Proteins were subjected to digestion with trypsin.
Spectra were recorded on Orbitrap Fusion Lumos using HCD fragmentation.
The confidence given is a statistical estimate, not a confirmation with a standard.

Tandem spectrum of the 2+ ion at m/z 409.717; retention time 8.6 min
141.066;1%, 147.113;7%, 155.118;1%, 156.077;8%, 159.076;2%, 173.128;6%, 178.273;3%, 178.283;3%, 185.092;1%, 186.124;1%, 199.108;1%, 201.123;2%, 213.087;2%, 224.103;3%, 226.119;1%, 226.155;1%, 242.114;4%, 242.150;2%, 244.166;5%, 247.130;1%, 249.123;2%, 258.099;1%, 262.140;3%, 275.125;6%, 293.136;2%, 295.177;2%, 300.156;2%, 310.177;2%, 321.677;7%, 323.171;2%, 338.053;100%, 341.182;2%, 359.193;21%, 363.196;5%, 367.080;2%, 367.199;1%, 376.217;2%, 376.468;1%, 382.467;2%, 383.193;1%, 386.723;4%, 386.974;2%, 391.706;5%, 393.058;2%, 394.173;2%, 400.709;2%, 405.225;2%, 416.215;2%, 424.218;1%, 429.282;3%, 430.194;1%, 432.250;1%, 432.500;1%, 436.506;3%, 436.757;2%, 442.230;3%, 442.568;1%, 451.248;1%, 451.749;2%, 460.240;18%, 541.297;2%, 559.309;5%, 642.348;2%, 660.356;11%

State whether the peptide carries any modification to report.
No, none.

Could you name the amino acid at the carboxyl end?
Lysine (K).

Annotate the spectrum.
147.113 -> y1 +K | 262.140 -> y2 +D | 559.309 -> y5 +VTP | 660.356 -> y6 +T | 159.076 -> b2 +GT | 359.193 -> b4 +TV | 460.240 -> b5 +T | 541.297 -> y5-H2O | 642.348 -> y6-H2O | 321.677 -> y6-H2O++ | 141.066 -> b2-H2O | 242.114 -> b3-H2O | 341.182 -> b4-H2O | 442.230 -> b5-H2O | 400.709 -> p-H2O++

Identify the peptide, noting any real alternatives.
GTTVTPDK, confident

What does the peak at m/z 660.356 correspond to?
Assignment for m/z 660.356: y6, i.e. the last 6 residues (TVTPDK), charge 1+.